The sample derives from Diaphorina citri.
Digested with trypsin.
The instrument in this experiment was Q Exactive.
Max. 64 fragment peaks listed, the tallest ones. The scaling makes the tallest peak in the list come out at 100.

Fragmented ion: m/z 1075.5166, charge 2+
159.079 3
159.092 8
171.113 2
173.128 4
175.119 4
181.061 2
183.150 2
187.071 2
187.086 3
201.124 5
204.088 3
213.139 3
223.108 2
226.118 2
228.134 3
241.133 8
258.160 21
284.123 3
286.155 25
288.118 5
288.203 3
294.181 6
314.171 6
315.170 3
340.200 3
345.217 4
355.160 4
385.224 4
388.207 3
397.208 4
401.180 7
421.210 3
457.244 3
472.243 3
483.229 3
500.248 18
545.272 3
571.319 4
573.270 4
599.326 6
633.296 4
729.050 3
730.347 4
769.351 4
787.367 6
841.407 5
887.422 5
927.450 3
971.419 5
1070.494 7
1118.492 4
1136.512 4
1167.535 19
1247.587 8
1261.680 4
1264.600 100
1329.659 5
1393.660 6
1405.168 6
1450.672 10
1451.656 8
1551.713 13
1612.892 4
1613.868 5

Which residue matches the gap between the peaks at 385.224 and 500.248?
The residue matching the gap of 115.024 is aspartate (D), residue mass 115.027.

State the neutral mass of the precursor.
2149.019 Da. Working: subtract the proton mass 1.00728 from the m/z, then multiply by 2.

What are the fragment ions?
294.181 is y2 +FK, 457.244 is y3 +Y, 730.347 is y5 +SW, 1070.494 is y8 +PEN, 1167.535 is y9 +P, 1264.600 is y10 +P, 1450.672 is y12 +GE, 1551.713 is y13 +T, 286.155 is b2 +WV, 385.224 is b3 +V, 500.248 is b4 +D, 599.326 is b5 +V, 1247.587 is y10-NH3, 258.160 is a2, 173.128 is internal VT-CO, 187.071 is internal GE, 201.124 is internal VT, 284.123 is internal GEP, 288.118 is internal TGE, 314.171 is internal VVD, 421.210 is internal EPPP, 159.092 is imm. W

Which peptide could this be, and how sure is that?
WVVDVTGEPPPENSWYFK, confident, 99%

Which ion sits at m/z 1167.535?
m/z 1167.535 represents y9, namely the last 9 residues (PPENSWYFK), charge 1+.

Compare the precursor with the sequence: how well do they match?
The theoretical value, m/z 1075.5151, yields a relative error of +1.4 ppm.